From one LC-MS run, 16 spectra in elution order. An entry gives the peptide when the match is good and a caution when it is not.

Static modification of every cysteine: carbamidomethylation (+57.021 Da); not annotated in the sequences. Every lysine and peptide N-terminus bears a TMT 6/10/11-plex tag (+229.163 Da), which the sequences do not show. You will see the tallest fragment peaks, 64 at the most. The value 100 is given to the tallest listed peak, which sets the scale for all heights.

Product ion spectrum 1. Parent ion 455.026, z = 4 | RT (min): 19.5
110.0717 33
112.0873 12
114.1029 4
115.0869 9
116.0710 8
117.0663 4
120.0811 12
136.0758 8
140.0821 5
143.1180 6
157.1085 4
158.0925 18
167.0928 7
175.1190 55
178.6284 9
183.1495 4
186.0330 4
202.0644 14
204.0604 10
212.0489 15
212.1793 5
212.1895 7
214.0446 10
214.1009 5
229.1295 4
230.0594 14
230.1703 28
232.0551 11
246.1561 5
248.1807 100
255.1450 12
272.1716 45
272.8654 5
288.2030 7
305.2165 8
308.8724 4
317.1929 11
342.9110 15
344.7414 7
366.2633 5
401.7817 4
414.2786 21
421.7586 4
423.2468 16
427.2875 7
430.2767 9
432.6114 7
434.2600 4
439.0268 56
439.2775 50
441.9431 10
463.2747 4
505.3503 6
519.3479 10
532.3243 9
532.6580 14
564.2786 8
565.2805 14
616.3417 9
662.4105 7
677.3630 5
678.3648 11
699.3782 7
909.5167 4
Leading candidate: TKRPLM[Oxidation]GEIAAR
Assignment confidence: 99%
Elemental formula: C73[13C]8H143N21[15N]2O21S
Backbone bonds with an ion: 6 of 11
Neutral mass: 1816.075 Da
Peak identities: precursor-64^4 (439.03), y1 (175.12), precursor-64^4 iso1 (439.28), intact tag (230.17), b3-17^2 (414.28), y1-17 (158.09), imm R-17 (112.09), y3 (317.19), b5-17^2 (519.35), y4 (430.28), y6 (616.34), y7-64 (699.38), b2^2 (344.74), y2 (246.16), y2-17 (229.13), y1-18 (157.11), b8^3 (463.27), y9-64 (909.52)

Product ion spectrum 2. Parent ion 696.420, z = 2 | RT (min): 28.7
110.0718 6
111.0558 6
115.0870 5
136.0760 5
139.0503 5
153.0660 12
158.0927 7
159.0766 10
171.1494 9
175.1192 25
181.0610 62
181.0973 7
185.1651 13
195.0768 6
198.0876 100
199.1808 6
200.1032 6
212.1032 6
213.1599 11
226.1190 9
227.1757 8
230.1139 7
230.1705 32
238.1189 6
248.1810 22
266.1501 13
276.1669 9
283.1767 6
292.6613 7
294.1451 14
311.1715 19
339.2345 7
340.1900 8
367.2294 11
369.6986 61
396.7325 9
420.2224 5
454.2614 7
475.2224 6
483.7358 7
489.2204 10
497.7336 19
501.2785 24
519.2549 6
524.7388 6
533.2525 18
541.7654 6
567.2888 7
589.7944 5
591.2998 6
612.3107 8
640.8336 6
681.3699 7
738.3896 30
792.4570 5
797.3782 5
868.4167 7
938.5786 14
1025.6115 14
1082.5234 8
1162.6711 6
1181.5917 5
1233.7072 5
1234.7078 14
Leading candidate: HSPQLLLAQR
Assignment confidence: 90%
Elemental formula: C59[13C]4H107N18[15N]O16
Backbone bonds with an ion: 4 of 9
Neutral mass: 1390.825 Da
Peak identities: intact tag (230.17), y1 (175.12), y8 (938.58), y9 (1025.61), b1 (367.23), b5^2 (396.73), y1-17 (158.09), b2 (454.26), a1 (339.23), imm H (110.07), b5 (792.46)

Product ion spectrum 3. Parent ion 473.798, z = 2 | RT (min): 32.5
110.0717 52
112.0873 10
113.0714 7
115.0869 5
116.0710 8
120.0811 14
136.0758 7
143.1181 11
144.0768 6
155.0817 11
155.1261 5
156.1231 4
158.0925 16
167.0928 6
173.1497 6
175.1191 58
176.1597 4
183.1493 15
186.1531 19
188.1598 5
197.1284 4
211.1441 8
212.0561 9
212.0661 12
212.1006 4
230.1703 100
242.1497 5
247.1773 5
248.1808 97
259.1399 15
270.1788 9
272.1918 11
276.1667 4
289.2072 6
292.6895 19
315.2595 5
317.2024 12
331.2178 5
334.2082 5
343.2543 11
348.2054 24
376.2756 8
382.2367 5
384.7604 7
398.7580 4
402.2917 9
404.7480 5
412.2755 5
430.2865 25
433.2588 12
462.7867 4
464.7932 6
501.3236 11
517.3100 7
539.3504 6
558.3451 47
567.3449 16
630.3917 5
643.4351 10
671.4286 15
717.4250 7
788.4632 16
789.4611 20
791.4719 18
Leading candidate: SLAGLTR
Assignment confidence: 99%
Elemental formula: C38[13C]4H76N11[15N]O12
Backbone bonds with an ion: 6 of 6
Neutral mass: 945.581 Da
Peak identities: intact tag (230.17), y1 (175.12), b4 (558.35), b2 (430.29), y1-17 (158.09), b5 (671.43), y2-17 (259.14), b1 (317.20), b3 (501.32), imm R-17 (112.09), a5 (643.44), a2 (402.29), y5 (517.31), a1 (289.21), precursor-18^2 (464.79), int LAG (242.15), y6 (630.39), b2-18 (412.28), y2 (276.17)

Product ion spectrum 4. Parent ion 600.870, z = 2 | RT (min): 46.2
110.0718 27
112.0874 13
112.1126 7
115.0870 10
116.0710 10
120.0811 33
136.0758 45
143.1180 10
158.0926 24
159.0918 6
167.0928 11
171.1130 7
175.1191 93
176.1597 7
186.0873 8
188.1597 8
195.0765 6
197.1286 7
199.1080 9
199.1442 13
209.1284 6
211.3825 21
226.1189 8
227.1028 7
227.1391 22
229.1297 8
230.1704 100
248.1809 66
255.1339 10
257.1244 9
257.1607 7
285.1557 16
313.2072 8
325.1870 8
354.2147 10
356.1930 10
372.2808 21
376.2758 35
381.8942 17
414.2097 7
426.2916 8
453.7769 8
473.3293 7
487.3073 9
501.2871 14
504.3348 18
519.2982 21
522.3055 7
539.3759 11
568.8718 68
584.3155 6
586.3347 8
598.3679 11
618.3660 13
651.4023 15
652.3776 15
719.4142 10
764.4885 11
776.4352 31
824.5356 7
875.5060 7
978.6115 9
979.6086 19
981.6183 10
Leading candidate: M[Oxidation]ILPGAVVR
Assignment confidence: 90%
Elemental formula: C51[13C]4H98N13[15N]O13S
Backbone bonds with an ion: 3 of 8
Neutral mass: 1199.725 Da
Peak identities: intact tag (230.17), y1 (175.12), precursor-64^2 (568.87), y1-17 (158.09), imm R-17 (112.09), b3-64 (539.38), b6-64 (764.49), y6 (598.37), b2-64 (426.29), y8 (824.54), y2-17 (257.16)
Probable co-eluting peptide: STTVTGVEM[Oxidation]FQK, charge 3, m/z 601.33; its peaks: y1 (376.28), y2 (504.33), b3 (519.30), b4 (618.37), y3 (651.40), b5 (719.41), b6 (776.44), b7 (875.51)

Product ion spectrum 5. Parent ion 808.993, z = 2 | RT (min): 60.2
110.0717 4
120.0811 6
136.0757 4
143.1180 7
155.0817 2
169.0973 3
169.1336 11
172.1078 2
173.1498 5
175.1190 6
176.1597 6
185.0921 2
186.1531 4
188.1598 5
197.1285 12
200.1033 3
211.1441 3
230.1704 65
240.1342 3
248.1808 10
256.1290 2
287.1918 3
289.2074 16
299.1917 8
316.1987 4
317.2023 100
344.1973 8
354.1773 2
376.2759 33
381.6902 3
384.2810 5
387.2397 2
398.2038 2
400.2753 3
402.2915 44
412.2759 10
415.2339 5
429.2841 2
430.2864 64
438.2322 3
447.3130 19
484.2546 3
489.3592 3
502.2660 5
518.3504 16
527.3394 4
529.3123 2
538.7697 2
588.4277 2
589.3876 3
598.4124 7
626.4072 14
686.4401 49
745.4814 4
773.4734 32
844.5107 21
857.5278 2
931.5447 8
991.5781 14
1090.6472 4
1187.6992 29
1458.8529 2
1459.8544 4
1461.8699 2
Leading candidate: SIPVFASPAAAK
Assignment confidence: 99%
Elemental formula: C70[13C]8H127N15[15N]2O19
Backbone bonds with an ion: 11 of 11
Protein's organism: Synechococcus elongatus
Neutral mass: 1615.971 Da
Peak identities: b1 (317.20), intact tag (230.17), b2 (430.29), y5 (686.44), a2 (402.29), y1 (376.28), b5 (773.47), y10 (1187.70), b6 (844.51), y2 (447.31), y3 (518.35), a1 (289.21), b4 (626.41), y8 (991.58), int PV (197.13), int PV-28 (169.13), b2-18 (412.28), int PVF (344.20), b7 (931.54), a4 (598.41), imm F (120.08), int PVFA (415.23), int PVFAS (502.27), b3 (527.34), a5 (745.48), y9 (1090.65), y4 (589.39), int PA (169.10), int IP (211.14), int PAA (240.13), int ASP (256.13), y6^2 (387.24), int SP (185.09)

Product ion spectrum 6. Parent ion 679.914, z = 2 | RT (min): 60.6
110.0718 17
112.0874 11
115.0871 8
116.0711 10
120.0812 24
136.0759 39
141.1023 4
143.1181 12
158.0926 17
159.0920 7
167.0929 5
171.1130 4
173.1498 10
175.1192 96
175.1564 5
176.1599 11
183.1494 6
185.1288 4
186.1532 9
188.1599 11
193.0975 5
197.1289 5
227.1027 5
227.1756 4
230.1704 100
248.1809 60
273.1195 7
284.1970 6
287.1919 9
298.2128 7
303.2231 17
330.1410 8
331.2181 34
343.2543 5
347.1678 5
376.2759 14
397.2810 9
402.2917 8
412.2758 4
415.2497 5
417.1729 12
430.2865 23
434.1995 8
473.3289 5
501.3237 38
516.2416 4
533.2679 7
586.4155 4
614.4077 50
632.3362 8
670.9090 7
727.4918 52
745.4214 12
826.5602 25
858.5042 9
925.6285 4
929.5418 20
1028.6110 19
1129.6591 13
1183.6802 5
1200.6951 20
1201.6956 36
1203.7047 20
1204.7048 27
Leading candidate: TVALLVVSGDR
Assignment confidence: 99%
Elemental formula: C57[13C]4H108N15[15N]O18
Backbone bonds with an ion: 9 of 10
Neutral mass: 1357.813 Da
Peak identities: intact tag (230.17), y1 (175.12), b5 (727.49), b4 (614.41), b3 (501.32), b1 (331.22), b6 (826.56), b2 (430.29), y9 (929.54), y10 (1028.61), y1-17 (158.09), a1 (303.22), int VA-28 (143.12), y4-17 (417.17), y7 (745.42), imm R-17 (112.09), y8 (858.50), int VALL (397.28), y4 (434.20), y6 (632.34), a2 (402.29), y3-17 (330.14), y5 (533.27), precursor-18^2 (670.91), y2-17 (273.12), int ALL (298.21), int VAL (284.20), y3 (347.17), a3 (473.33), y5-17 (516.24), int VA (171.11), b7 (925.63), b2-18 (412.28), int AL (185.13), int LL (227.18), a4 (586.42)

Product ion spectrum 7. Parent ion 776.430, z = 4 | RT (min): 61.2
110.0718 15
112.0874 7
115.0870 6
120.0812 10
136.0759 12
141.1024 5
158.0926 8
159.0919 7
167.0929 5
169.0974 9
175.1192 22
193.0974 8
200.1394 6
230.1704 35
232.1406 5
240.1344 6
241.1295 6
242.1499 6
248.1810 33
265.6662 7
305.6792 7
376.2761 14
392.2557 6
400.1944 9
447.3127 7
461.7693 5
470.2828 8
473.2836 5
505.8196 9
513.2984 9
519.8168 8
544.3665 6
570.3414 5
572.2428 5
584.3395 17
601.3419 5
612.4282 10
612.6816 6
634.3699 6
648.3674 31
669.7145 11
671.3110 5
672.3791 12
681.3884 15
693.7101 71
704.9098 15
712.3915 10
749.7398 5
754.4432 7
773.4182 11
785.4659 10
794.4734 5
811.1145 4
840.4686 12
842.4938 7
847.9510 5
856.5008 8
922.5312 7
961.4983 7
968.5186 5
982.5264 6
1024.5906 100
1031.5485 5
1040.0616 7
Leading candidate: GSRPALAGVEQLVGDRQDPAALAQLQGR
Assignment confidence: 99%
Elemental formula: C129[13C]4H225N42[15N]O42
Backbone bonds with an ion: 17 of 27
Neutral mass: 3101.691 Da
Peak identities: y10 (1024.59), b18^3 (693.71), intact tag (230.17), b11^2 (648.37), y1 (175.12), b10^2 (584.34), b12^2 (704.91), b5-17 (681.39), y6 (672.38), b15^2 (840.47), b21^3 (773.42), y13^2 (712.39), y7 (785.47), int DRQ (400.19), b3-17 (513.30), int PA (169.10), b9^2 (519.82), y8 (856.50), y1-17 (158.09), b8^2 (470.28), b8-17 (922.53), b3^2 (265.67), imm R-17 (112.09), b13^2 (754.44), b18^2 (1040.06), b4-17^2 (305.68), int QL (242.15), b16^3 (612.68), int PAA (240.13), int PA-28 (141.10), y5 (601.34), y2 (232.14), y4 (473.28), y16^2 (847.95), b20^3 (749.74), b6-17 (794.47), b8-17^2 (461.77), y18^2 (968.52), b18-17^2 (1031.55), b22^3 (811.11)

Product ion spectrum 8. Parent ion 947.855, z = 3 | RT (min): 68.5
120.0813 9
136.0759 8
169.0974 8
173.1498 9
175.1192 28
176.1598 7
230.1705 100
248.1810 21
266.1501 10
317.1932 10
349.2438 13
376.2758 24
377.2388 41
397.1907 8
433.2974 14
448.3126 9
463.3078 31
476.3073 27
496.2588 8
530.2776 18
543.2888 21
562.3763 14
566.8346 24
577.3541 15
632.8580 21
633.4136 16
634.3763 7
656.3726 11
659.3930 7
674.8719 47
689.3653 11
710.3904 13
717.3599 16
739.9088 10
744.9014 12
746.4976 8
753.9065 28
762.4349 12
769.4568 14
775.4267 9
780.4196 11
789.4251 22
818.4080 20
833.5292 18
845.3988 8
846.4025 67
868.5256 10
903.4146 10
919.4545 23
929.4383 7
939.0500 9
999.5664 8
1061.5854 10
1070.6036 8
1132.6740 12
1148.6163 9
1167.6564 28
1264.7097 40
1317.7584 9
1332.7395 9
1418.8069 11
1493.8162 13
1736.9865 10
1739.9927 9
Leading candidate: TESLKDTDASAPPAMVLLPEAAR
Assignment confidence: 99%
Elemental formula: C118[13C]8H211N29[15N]2O40S
Backbone bonds with an ion: 14 of 22
Protein's organism: Synechococcus elongatus
Neutral mass: 2840.543 Da
Peak identities: intact tag (230.17), b8^2 (674.87), y12 (1264.71), y11 (1167.66), b10^2 (753.91), y1 (175.12), b6^2 (566.83), b11^2 (789.43), y5 (543.29), y12^2 (632.86), y7 (769.46), y15 (1493.82), b9^2 (710.39), b10-18^2 (744.90), int KDTD (689.37), y6 (656.37), b11-18^2 (780.42), int APP (266.15), y8 (868.53), y3 (317.19), y9 (999.57), int PPAM (397.19), int PPAMV (496.26), y10 (1070.60)
Probable co-eluting peptide: FVTGQGEISLAVSK, charge 2, m/z 947.56; its peaks: y1 (376.28), y2 (463.31), b2 (476.31), y3 (562.38), b3 (577.35), y4 (633.41), b4 (634.38), y5 (746.50), b5 (762.43), y6 (833.53), b8 (1061.59), y9 (1132.67), b9 (1148.62), y11 (1317.76), b11 (1332.74), y12 (1418.81)

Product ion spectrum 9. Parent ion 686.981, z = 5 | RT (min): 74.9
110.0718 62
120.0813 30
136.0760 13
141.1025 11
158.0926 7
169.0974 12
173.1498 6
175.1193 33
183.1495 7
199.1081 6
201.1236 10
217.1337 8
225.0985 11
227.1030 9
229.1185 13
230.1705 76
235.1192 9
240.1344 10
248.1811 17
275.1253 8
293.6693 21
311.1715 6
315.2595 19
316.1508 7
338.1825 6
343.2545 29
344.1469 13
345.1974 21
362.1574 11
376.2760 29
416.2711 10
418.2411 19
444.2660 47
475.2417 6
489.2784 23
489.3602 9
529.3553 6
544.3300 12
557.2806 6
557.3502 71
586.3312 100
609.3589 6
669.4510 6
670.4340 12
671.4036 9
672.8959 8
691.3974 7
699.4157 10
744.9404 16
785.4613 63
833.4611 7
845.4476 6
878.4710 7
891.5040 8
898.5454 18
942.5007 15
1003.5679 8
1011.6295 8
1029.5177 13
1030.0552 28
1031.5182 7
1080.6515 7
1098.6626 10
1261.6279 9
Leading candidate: DVLIDLLSHHPEQTDFGKEVIPAAATR
Assignment confidence: 99%
Elemental formula: C148[13C]8H250N38[15N]2O46
Backbone bonds with an ion: 17 of 26
Protein's organism: Synechococcus elongatus
Neutral mass: 3429.869 Da
Peak identities: y6 (586.33), intact tag (230.17), b3 (557.35), b5 (785.46), imm H (110.07), b2 (444.27), y1 (175.12), imm F (120.08), y17^2 (1030.06), y5 (489.28), b1 (345.20), y6^2 (293.67), y4 (418.24), b6 (898.55), y12^2 (744.94), int SHH-18 (344.15), int ID (229.12), int PA (169.10), int GKE (544.33), b4 (670.43), int SH (225.10), int PA-28 (141.10), int SHH (362.16), a2 (416.27), y7 (699.42), int PAA (240.13), int LS (201.12), b8 (1098.66), y11^2 (671.40), int HP (235.12), int PE (227.10), int HH (275.13), b7 (1011.63), int FGKE (691.40), b8-18 (1080.65), y1-17 (158.09), b19^3 (878.47), int PAAA (311.17), int LSHH (475.24), a3 (529.36), int PE-28 (199.11), int LSH (338.18), b9-18^2 (609.36)

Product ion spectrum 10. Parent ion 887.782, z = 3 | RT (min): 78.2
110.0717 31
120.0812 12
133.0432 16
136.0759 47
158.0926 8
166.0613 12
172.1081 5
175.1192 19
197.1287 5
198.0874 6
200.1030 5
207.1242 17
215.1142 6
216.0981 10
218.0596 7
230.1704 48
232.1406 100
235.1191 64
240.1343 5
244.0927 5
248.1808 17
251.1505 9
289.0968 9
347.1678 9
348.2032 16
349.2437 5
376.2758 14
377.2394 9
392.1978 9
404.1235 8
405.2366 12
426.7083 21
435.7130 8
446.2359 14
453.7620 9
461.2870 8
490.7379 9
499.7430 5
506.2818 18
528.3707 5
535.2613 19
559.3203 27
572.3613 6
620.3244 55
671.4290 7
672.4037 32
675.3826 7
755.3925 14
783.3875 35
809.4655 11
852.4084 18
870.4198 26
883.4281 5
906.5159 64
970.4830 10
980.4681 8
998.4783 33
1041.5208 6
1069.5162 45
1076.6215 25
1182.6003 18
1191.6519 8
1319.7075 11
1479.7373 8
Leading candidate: FENYSQALCGADGLPHLIVDGR
Assignment confidence: 99%
Elemental formula: C114[13C]4H182N31[15N]O36S
Backbone bonds with an ion: 19 of 21
Protein's organism: Synechococcus sp.
Neutral mass: 2660.324 Da
Peak identities: y2 (232.14), int PH (235.12), y8 (906.52), b3 (620.32), intact tag (230.17), imm Y (136.08), b7 (1069.52), b4 (783.39), b6 (998.48), y6 (672.40), imm H (110.07), y5 (559.32), b5 (870.42), y10 (1076.62), y1 (175.12), b2 (506.28), b5-18 (852.41), b8 (1182.60), int PH-28 (207.12), imm C(cam) (133.04), int LPH (348.20), y4 (446.24), a4 (755.39), imm F (120.08), y7^2 (405.24), y7 (809.47), y13 (1319.71), int SQ (216.10), a6 (970.48), int CGA (289.10), y3 (347.17), b1 (377.24), y8^2 (453.76), int HL (251.15), b6-18 (980.47), y11 (1191.65), y1-17 (158.09), int LPHL (461.29), int CGAD (404.12), y14 (1479.74), int CG (218.06), int PHLIVD (675.38), int SQ-18 (198.09), a7 (1041.52), y2-17 (215.11), int QA-28 (172.11), int EN (244.09), int QA (200.10), a1 (349.24)

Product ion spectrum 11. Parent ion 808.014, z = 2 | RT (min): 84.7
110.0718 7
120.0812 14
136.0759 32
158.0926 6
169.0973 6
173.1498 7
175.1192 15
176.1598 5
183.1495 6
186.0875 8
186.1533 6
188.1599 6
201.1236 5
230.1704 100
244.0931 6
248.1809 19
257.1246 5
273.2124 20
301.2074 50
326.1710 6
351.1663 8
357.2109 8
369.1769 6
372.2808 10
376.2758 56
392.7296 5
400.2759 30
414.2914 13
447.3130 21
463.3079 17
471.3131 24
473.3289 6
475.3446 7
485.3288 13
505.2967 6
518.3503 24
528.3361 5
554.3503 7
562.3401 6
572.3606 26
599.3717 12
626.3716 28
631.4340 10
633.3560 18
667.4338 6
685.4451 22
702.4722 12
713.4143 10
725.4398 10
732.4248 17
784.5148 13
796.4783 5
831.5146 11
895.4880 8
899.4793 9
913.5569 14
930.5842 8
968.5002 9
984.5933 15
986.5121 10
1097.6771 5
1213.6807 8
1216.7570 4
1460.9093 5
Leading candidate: AVATLVEAIAAK
Assignment confidence: 99%
Elemental formula: C68[13C]8H133N15[15N]2O20
Backbone bonds with an ion: 11 of 11
Protein's organism: Synechococcus sp.
Neutral mass: 1614.013 Da
Peak identities: intact tag (230.17), y1 (376.28), b1 (301.21), b2 (400.28), b4 (572.36), b3 (471.31), y3 (518.35), b5 (685.45), y2 (447.31), a1 (273.21), b8 (984.59), b7 (913.56), b6 (784.51), y5 (702.47), y10-18^2 (599.37), y6 (831.51), y4 (631.43), a2 (372.28), y7 (930.58), b4-18 (554.35), b5-18 (667.43), b9 (1097.68)

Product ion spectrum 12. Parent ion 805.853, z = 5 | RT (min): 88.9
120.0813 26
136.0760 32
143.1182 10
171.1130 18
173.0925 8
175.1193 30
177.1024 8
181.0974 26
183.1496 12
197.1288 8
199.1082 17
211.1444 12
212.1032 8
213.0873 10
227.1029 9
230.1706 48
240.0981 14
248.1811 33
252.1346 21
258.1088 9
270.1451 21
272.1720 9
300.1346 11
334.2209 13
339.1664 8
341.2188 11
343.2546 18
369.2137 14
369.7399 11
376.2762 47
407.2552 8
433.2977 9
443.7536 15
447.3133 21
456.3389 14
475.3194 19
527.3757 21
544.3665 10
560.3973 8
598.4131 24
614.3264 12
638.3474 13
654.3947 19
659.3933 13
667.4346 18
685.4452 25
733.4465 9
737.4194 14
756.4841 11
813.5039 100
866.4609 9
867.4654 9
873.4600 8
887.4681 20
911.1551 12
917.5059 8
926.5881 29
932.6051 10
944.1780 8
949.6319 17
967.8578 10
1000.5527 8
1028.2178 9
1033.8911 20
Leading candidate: ILAASAGLPTAVLESALRDNPAGNADEQTPIVLVRPR
Assignment confidence: 90%
Elemental formula: C173[13C]4H299N50[15N]O55
Backbone bonds with an ion: 16 of 36
Neutral mass: 4024.229 Da
Peak identities: b7 (813.50), intact tag (230.17), y1 (175.12), b8 (926.59), b5 (685.45), b4 (598.41), int PTA (270.15), int PTA-18 (252.13), b3 (527.38), y29^3 (1033.89), y8^2 (475.32), y11^2 (654.39), b5-18 (667.43), b1 (343.25), y8 (949.63), b2 (456.34), int GLPT (369.21), y25^3 (911.16), b6 (756.48), y8-17 (932.61), y27^3 (967.86), y2 (272.17), y24^3 (873.46), y26^3 (944.18)

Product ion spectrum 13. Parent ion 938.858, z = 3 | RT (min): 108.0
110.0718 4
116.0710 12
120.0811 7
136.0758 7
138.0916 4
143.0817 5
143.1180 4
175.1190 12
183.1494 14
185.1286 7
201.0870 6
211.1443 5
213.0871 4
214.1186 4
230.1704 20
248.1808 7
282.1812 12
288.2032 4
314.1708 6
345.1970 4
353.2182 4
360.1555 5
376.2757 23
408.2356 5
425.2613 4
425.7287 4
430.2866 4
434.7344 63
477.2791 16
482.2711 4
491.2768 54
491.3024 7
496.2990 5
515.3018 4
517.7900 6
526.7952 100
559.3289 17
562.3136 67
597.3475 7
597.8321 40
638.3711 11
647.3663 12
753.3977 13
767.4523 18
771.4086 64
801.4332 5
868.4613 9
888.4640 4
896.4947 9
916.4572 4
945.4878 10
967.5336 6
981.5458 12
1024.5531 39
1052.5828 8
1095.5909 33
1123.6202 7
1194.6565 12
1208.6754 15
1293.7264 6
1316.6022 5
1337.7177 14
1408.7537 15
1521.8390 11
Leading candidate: TVEPDPIAAAVLAELAGAEGITAHLR
Assignment confidence: 99%
Elemental formula: C122[13C]4H209N32[15N]O39
Backbone bonds with an ion: 22 of 25
Protein's organism: Synechococcus elongatus
Neutral mass: 2813.552 Da
Peak identities: b5 (771.41), y10 (1024.55), y11 (1095.59), intact tag (230.17), y7 (767.45), b3 (559.33), y12 (1208.68), y14 (1408.75), y13 (1337.72), b5-18 (753.40), b10 (1194.66), int PIA (282.18), b7 (981.55), y1 (175.12), y15 (1521.84), b4-18 (638.37), y8 (896.49), b6 (868.46), b8 (1052.58), b9 (1123.62), y5 (597.35), y9 (967.53), b11 (1293.73), int LAE (314.17), y3-17 (408.24), y4 (496.30), y2 (288.20), int AAA (214.12), imm H (110.07), int PIAA (353.22), y3 (425.26), b2 (430.29)

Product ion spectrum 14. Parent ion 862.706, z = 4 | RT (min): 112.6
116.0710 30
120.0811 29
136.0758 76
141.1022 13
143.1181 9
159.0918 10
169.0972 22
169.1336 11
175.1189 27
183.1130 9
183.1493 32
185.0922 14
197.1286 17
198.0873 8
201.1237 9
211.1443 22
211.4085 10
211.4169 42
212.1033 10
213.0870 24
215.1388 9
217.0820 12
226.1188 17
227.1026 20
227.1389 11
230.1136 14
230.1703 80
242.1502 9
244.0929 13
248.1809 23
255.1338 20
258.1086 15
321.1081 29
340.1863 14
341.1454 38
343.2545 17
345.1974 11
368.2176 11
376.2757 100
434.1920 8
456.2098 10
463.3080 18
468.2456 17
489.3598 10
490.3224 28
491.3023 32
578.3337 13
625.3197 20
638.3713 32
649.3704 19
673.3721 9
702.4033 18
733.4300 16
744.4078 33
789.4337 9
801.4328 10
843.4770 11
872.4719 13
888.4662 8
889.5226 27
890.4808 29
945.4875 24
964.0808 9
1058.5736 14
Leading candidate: LFPDSTPALTPLEQPVLTTEQSAVLNPDQP
Assignment confidence: 90%
Elemental formula: C152[13C]4H248N35[15N]O51
Backbone bonds with an ion: 8 of 29
Protein's organism: Synechococcus elongatus
Neutral mass: 3446.795 Da
Peak identities: intact tag (230.17), y3-18 (341.15), y1 (116.07), imm F (120.08), b6 (890.48), b2 (490.32), y2-17 (227.10), b4 (702.40), b1 (343.25), y2-18 (226.12), b8 (1058.57), b6-18 (872.47), y4 (456.21), b5 (789.43)

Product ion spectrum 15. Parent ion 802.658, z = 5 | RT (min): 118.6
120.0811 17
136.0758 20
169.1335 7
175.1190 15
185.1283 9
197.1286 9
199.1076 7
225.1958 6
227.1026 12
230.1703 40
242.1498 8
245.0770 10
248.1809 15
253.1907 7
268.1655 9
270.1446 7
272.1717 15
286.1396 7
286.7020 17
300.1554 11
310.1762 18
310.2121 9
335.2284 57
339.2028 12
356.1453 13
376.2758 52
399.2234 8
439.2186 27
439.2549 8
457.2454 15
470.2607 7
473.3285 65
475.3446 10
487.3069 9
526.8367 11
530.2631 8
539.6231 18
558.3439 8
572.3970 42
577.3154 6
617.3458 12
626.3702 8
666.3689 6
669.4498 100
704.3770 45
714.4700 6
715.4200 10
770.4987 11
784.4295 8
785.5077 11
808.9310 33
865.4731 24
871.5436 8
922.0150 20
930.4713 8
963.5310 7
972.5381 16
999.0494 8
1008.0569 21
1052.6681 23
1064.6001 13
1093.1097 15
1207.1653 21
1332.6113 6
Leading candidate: QSTASPEEAEKLLTALGLDLALADELTTPPVK
Assignment confidence: 99%
Elemental formula: C170[13C]12H305N38[15N]3O58
Backbone bonds with an ion: 17 of 31
Protein's organism: Synechococcus elongatus
Neutral mass: 4008.254 Da
Peak identities: y4 (669.45), y4^2 (335.23), y1 (376.28), b5 (704.38), y3 (572.40), intact tag (230.17), b11^2 (808.93), b12^2 (865.47), b19^2 (1207.17), b15^2 (1008.06), b13^2 (922.02), y3^2 (286.70), b14^2 (972.54), b17^2 (1093.11), b16^2 (1064.60), int PEE (356.15), b4 (617.35), int PE (227.10), int DLA (300.16), y5 (770.50), y2 (475.34), int DE (245.08), int AL (185.13), int PV (197.13), int EK (487.31), b15-18^2 (999.05), int AEK (558.34), y6 (871.54), int LGLD (399.22), int ALG (242.15), b7 (930.47), b14-18^2 (963.53), int PV-28 (169.13), int GLD (286.14), int TP (199.11)

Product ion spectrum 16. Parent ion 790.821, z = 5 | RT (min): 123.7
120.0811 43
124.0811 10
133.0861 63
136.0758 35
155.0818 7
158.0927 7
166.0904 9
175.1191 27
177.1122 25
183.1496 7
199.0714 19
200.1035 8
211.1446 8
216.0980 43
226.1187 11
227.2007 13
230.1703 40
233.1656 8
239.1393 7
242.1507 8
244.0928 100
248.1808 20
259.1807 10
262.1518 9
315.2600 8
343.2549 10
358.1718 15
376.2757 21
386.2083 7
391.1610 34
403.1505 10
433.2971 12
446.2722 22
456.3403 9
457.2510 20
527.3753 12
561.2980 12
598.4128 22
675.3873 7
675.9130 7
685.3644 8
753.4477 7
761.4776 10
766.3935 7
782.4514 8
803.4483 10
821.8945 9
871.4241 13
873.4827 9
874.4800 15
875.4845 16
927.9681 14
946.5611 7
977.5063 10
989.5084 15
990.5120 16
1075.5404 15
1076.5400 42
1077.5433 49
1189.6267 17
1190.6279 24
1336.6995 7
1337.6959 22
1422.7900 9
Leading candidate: EYVLPSFEVQLEPEEKFYYIDDPDGLK
Assignment confidence: 60%
Could also be: LAIATLIGGGLAAAAANTLNCLYDRDIDAIM[Oxidation]ERTR via the M+1 peak (10%)
Neutral mass: 3949.069 Da
Peak identities (top candidate): imm F (120.08), intact tag (230.17), imm Y (136.08), y1 (376.28), y6 (873.48)

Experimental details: Sample origin: Synechococcus elongatus PCC 7942 = FACHB-805. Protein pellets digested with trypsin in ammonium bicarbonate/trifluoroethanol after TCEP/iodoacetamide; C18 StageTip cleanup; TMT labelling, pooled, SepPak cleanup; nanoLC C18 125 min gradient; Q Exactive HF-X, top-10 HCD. Sample details: strain: PCC 7942. Digestion: trypsin.